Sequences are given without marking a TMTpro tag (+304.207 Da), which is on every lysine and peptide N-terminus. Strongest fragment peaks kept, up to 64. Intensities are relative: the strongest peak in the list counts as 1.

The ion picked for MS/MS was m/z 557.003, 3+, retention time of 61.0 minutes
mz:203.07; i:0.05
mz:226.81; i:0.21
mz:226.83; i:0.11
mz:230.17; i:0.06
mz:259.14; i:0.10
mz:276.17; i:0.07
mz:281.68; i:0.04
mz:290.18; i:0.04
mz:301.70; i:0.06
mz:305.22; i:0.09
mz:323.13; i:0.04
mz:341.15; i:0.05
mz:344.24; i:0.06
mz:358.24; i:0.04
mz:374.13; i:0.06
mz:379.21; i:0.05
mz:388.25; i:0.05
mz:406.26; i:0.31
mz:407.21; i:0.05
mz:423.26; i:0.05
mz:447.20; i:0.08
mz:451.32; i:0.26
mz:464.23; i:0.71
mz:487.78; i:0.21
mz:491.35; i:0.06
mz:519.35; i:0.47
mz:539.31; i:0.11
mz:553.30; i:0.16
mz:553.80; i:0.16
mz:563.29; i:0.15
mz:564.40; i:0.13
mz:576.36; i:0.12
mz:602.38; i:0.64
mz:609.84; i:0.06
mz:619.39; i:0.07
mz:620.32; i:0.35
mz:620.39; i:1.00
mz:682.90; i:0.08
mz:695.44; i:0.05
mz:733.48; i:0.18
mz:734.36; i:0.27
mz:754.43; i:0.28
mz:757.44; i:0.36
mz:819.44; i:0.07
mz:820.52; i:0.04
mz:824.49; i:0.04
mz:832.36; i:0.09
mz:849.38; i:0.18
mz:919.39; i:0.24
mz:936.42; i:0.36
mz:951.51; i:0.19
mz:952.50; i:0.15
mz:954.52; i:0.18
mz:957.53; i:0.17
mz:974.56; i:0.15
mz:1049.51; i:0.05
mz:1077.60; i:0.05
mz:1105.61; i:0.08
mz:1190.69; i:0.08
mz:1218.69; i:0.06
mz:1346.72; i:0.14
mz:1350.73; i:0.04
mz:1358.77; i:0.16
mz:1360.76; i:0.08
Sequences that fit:
1. REIAAEMLK (95%)
Modified residues: only the fixed ones | Elemental formula: C61[13C]14H131N15[15N]4O20S | Calculated mass: 1667.9890 Da | Matched intensity: 21% | Backbone bonds with an ion: 4 of 8 | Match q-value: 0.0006
Fragment matches: y1 451.32, y2 564.40, y3 695.44, y4 824.49, b5 2+ 423.26, b6 974.56, b6 2+ 487.78, b7 1105.61, b7 2+ 553.30, b8 1218.69, b8 2+ 609.84, y8-H2O 1190.69, b4-NH3 757.44, b6-NH3 957.53, a7 1077.60, intact tag 305.22, b7 2+ iso1 553.80
Another precursor seems to contribute: TLTISDNGVGMTR (3+), giving y2 276.17, y3 407.21, y4 464.23, b2 519.35, y5 563.29, y6 620.32, b3 620.39, b4 733.48, y7 734.36, y8 849.38, y9 936.42, y10 1049.51

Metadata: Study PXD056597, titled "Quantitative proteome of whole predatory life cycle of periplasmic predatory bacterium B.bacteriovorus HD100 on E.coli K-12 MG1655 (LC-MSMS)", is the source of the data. Organism of origin: Bdellovibrio bacteriovorus HD100. Recorded for this sample: strain: HD100 and K-12 MG1655; material: cell pellet; genotype: wild type; medium: Ca/HEPES buffer. Digest: trypsin. Tandem mass spectra were obtained on Orbitrap Fusion Lumos.